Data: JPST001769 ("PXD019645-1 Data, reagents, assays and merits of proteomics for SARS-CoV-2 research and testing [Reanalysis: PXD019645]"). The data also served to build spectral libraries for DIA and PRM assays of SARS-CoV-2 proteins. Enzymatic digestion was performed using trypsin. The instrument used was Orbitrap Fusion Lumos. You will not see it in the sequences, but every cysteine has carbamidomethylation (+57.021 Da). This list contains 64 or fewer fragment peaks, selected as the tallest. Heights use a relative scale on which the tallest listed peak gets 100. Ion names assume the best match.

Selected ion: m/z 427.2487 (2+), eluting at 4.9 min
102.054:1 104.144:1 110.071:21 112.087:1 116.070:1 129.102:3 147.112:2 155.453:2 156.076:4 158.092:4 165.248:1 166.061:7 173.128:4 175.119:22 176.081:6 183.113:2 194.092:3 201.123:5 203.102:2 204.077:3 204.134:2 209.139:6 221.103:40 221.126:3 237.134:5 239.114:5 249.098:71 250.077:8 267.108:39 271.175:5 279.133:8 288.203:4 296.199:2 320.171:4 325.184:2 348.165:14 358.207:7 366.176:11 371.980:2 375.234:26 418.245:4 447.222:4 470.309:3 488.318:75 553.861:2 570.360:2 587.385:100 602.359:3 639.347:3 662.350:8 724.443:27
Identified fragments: 102.05 [a1]; 110.07 [Imm-H]; 112.09 [Imm-R-NH3]; 158.09 [y1-NH3]; 173.13 [int IS-CO]; 175.12 [y1]; 183.11 [int IS-H2O]; 201.12 [int IS]; 209.14 [int HV-CO]; 237.13 [int HV]; 239.11 [a2]; 249.10 [b2-H2O]; 267.11 [b2]; 271.18 [y2-NH3]; 288.20 [y2]; 348.17 [b3-H2O]; 358.21 [y3-NH3]; 366.18 [b3]; 375.23 [y3]; 418.25 [parent-H2O++]; 470.31 [y4-H2O]; 488.32 [y4]; 570.36 [y5-NH3]; 587.39 [y5]; 724.44 [y6]
Interpretation: EHVISIR
How sure: 99%
PTMs: none
Theoretical neutral mass: 852.4818 Da
Precursor mass error: +1.3 ppm
Intensity explained: 79%
Observed mass: 852.483 Da